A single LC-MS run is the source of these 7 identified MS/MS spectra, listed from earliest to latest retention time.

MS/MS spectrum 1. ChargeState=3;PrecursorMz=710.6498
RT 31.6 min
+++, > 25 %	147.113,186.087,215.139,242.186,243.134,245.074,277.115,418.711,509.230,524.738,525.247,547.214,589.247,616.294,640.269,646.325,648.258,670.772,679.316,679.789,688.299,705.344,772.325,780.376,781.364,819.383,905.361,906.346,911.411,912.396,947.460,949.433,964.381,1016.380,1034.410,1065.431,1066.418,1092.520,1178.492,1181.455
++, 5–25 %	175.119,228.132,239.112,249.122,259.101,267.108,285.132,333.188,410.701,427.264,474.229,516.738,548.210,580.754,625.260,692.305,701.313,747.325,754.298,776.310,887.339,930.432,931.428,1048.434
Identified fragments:
547.214: y4
648.258: y5
776.310: y6
905.361: y7
1034.410: y8
1181.455: y9
242.186: b2
427.264: b4
705.344: b6
819.383: b7
947.460: b8
474.229: b8(2+)
245.074: y2-H2O
887.339: y7-H2O
1016.380: y8-H2O
906.346: y14-H2O(2+)
930.432: b8-NH3
931.428: b8-NH3 iso1
Candidates:
1. LKGQYDNQFEEQTHFED picked at isotope +2 | firm, 99%

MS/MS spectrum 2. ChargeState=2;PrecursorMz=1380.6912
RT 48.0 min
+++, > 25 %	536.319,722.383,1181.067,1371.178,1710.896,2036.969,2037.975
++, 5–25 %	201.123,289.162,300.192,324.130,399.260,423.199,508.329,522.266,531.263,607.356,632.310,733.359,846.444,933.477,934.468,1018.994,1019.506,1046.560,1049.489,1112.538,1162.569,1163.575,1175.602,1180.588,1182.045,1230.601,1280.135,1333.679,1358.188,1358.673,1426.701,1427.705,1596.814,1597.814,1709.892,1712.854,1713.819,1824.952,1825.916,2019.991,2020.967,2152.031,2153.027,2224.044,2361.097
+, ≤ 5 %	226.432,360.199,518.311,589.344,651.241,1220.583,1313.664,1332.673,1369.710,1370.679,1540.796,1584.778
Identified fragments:
289.162: y3
360.199: y4
531.263: y6
632.310: y7
733.359: y8
846.444: y9
933.477: y10
1046.560: y11
1175.602: y12
1426.701: y15
1596.814: y17
1709.892: y18
1018.994: y21(2+)
2152.031: y22
201.123: b2
300.192: b3
399.260: b4
536.319: b5
607.356: b6
722.383: b7
934.468: b9
1049.489: b10
1162.569: b11
1332.673: b13
1825.916: b18
518.311: b5-H2O
589.344: b6-H2O
1370.679: precursor-H2O(2+)
1371.178: precursor-NH3(2+)
324.130: internal-HAD
423.199: internal-VHAD
1163.575: b11 iso1
1333.679: b13 iso1
1427.705: y15 iso1
1597.814: y17 iso1
1710.896: y18 iso1
2153.027: y22 iso1
Candidates:
1. TVVVHADPDDLGLGGHELSLTTGNAGGR picked at isotope +2 | firm, 99%

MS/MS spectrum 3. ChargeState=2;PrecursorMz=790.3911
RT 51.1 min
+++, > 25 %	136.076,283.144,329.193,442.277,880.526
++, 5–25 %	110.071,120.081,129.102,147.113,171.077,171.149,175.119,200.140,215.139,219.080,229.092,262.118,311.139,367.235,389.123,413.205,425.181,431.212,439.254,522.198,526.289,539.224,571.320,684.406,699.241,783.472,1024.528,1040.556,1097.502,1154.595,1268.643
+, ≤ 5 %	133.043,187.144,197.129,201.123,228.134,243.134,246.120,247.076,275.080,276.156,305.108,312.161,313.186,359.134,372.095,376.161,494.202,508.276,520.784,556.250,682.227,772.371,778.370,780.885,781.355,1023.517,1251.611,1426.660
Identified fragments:
175.119: y1
329.193: y3
442.277: y4
571.320: y5
684.406: y6
783.472: y7
880.526: y8
1040.556: y9
520.784: y9(2+)
1154.595: y10
1268.643: y11
311.139: b2
425.181: b3
539.224: b4
1251.611: y11-NH3
522.198: b4-NH3
682.227: b5-NH3
283.144: a2
780.885: precursor-H2O(2+)
197.129: internal-PV
215.139: internal-IE-CO
229.092: internal-NN
243.134: internal-IE
262.118: internal-FN
275.080: internal-NC[+57.0215]
376.161: internal-FNN
389.123: internal-NNC[+57.0215]
439.254: internal-PVIE
120.081: imm(F)
133.043: imm(C(cam))
136.076: imm(Y)
Candidates:
1. YFNNC[+57.0215]PVIEIPGR picked at isotope +1 | firm, 99%

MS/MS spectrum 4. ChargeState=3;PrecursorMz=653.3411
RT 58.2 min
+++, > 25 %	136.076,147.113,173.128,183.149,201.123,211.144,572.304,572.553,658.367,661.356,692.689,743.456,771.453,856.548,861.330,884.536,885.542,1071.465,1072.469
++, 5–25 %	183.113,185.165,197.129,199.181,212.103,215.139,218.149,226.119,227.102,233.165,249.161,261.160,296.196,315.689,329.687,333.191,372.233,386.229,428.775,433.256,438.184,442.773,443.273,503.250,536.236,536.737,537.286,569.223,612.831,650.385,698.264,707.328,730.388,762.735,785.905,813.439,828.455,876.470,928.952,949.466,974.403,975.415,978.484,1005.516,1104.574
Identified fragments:
147.113: y1
438.184: y3
569.223: y4
698.264: y5
861.330: y6
1071.465: y8
536.236: y8(2+)
433.256: b3
658.367: b5
329.687: b5(2+)
771.453: b6
386.229: b6(2+)
884.536: b7
442.773: b7(2+)
249.161: a2
743.456: a6
503.250: internal-PIYE
136.076: imm(Y)
443.273: b7(2+) iso1
536.737: y8(2+) iso1
885.542: b7 iso1
1072.469: y8 iso1
Candidates:
1. YLRPQLLPIYEMC[+57.0215]MK picked at isotope +3 | firm, 99%

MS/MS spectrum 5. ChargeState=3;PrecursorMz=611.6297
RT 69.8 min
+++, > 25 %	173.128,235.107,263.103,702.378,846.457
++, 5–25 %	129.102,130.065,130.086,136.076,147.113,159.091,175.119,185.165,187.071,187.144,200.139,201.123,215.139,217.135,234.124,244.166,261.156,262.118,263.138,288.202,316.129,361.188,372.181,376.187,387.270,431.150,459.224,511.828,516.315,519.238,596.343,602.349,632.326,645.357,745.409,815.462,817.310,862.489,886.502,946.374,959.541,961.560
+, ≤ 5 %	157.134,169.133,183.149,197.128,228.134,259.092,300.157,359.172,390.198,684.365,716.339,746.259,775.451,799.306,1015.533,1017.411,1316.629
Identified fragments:
175.119: y1
288.202: y2
387.270: y3
516.315: y4
645.357: y5
702.378: y6
815.462: y7
886.502: y8
1015.533: y9
1316.629: y12
201.123: b2
946.374: b8
1017.411: b9
684.365: y6-H2O
173.128: a2
300.157: internal-LGE
159.091: imm(W)
Candidates:
1. SIWEDGEEALGEEVLR picked at isotope +1 | firm, 99%

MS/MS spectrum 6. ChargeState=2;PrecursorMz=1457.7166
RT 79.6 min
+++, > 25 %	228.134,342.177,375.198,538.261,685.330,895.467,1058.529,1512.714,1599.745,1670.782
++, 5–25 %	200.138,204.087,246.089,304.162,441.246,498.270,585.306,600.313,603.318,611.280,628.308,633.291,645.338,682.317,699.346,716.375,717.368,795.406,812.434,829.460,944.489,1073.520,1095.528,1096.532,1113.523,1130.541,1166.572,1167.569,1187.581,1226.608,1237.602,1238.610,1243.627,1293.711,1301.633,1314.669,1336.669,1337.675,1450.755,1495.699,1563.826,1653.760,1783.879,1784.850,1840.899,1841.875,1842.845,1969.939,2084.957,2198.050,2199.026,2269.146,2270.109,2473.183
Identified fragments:
304.162: y2
375.198: y3
538.261: y4
685.330: y5
895.467: y7
1058.529: y8
1187.581: y9
1301.633: y10
1512.714: y12
1599.745: y13
1670.782: y14
1783.879: y15
1840.899: y16
1969.939: y17
2084.957: y18
2198.050: y19
2473.183: y22
228.134: b2
342.177: b3
441.246: b4
498.270: b5
645.338: b6
716.375: b7
829.460: b8
944.489: b9
1073.520: b10
1130.541: b11
1243.627: b12
1314.669: b13
1495.699: y12-NH3
1653.760: y14-NH3
628.308: b6-NH3
699.346: b7-NH3
812.434: b8-NH3
1113.523: b11-NH3
1226.608: b12-NH3
200.138: a2
Candidates:
1. NLNVGFALDEGIASPNNEYPIFYAER picked at isotope +1 | good, 90%

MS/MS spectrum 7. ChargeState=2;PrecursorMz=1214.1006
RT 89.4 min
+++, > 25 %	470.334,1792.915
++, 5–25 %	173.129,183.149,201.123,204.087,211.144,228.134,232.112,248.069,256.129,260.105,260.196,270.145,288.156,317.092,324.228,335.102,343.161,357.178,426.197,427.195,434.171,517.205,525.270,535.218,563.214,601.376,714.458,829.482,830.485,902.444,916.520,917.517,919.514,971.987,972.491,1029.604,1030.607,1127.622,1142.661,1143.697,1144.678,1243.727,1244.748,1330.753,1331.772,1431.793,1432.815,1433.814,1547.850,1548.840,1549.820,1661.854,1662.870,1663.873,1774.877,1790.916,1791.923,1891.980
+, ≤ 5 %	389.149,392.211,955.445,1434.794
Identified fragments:
260.196: y2
470.334: y4
601.376: y5
714.458: y6
829.482: y7
916.520: y8
1029.604: y9
1243.727: y11
1330.753: y12
1431.793: y13
1661.854: y15
1790.916: y16
201.123: b2
288.156: b3
535.218: b5
270.145: b3-H2O
357.178: b4-H2O
517.205: b5-H2O
173.129: a2
317.092: internal-SSC[+57.0215]-H2O
324.228: internal-PLI
335.102: internal-SSC[+57.0215]
389.149: internal-C[+57.0215]VE
434.171: internal-SSC[+57.0215]V
830.485: y7 iso1
917.517: y8 iso1
1030.607: y9 iso1
1662.870: y15 iso1
1663.873: y15 iso2
1791.923: y16 iso1
1792.915: y16 iso2
Candidates:
1. SISSC[+57.0215]VEDDTSTLLSDLMPLIK picked at isotope +3 | firm, 99%

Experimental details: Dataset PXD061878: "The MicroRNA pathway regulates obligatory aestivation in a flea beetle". In terms of species, the sample is from Psylliodes chrysocephalus. Peptides were produced with trypsin as the protease. The peptide ions were fragmented by HCD; the mass spectrometer was Q Exactive.